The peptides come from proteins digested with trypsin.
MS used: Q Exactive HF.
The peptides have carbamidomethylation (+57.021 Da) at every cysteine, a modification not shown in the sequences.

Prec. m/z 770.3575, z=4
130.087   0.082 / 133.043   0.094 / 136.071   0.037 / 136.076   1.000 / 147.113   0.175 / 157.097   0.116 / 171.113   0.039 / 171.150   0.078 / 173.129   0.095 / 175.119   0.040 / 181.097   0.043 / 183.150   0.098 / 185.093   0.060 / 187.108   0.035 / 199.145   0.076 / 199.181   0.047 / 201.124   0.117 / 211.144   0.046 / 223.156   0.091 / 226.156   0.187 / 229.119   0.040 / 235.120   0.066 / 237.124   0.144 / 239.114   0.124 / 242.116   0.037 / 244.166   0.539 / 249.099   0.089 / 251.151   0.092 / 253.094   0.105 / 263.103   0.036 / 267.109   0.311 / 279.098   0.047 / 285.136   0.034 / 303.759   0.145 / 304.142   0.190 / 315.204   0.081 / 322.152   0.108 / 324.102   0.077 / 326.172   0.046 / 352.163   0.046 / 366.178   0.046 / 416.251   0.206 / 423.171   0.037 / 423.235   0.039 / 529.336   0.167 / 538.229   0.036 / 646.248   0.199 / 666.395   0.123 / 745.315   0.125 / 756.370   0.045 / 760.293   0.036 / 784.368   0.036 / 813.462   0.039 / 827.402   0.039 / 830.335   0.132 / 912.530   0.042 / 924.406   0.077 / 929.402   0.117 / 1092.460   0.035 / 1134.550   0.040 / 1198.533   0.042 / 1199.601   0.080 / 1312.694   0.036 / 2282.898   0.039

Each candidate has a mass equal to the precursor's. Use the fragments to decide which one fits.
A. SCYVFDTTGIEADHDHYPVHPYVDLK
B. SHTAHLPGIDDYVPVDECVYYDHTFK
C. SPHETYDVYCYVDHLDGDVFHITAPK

Chosen: C (SPHETYDVYCYVDHLDGDVFHITAPK).

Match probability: 99%
Peak labels:
  130.087 y1-NH3
  133.043 Imm-C(cam)
  136.076 Imm-Y
  147.113 y1
  157.097 a2
  185.093 b2
  201.124 int(LD-CO)
  223.156 int(HL-CO)
  226.156 y2-H2O
  229.119 int(LD)
  235.120 int(PH)
  239.114 int(HE-CO)
  244.166 y2
  249.099 int(HE-H2O)
  251.151 int(HL)
  253.094 int(DH)
  267.109 int(HE)
  279.098 int(YD)
  285.136 int(FH)
  304.142 b3-H2O
  315.204 y3
  322.152 b3
  324.102 int(YC)
  352.163 int(VDH)
  366.178 int(DHL)
  416.251 y4
  423.171 int(VYC)
  423.235 int(HITA)
  529.336 y5
  666.395 y6
  813.462 y7
  830.335 b7
  912.530 y8
  929.402 b8
  1092.460 b9
  1199.601 y11
  1312.694 y12